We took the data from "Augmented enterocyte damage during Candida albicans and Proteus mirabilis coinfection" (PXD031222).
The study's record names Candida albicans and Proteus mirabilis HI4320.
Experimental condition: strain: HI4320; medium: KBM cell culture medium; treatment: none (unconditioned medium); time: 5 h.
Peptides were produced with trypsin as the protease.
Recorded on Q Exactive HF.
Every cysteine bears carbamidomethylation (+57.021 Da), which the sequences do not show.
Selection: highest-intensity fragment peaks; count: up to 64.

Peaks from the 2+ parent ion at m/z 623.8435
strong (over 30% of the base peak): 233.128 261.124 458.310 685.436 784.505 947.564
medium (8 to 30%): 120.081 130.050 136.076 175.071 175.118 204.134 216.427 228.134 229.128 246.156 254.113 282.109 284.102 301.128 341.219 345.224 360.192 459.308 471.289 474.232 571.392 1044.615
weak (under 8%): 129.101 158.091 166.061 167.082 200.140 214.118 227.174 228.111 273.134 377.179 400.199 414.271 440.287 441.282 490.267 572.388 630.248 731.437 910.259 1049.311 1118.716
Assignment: DSPYVNIIVAR [leaning, 70%] or DSPYVNLIVAR [doubtful, 30%]
I/L variants: identical fragment masses.
Observed mass: 1245.672 Da
Labelled peaks under the best match: 136.076 = imm. Y, 158.091 = y1-NH3, 175.071 = a2, 175.118 = y1, 200.140 = internal-NI-CO, 214.118 = internal-VN, 227.174 = internal-II, 228.134 = internal-NI, 229.128 = y2-NH3, 233.128 = internal-PY-CO, 246.156 = y2, 261.124 = internal-PY, 282.109 = b3-H2O, 341.219 = internal-NII, 345.224 = y3, 360.192 = internal-PYV, 377.179 = internal-YVN, 440.287 = internal-VNII, 441.282 = y4-NH3, 458.310 = y4, 474.232 = internal-PYVN, 490.267 = internal-YVNI, 571.392 = y5, 685.436 = y6, 784.505 = y7, 947.564 = y8, 1044.615 = y9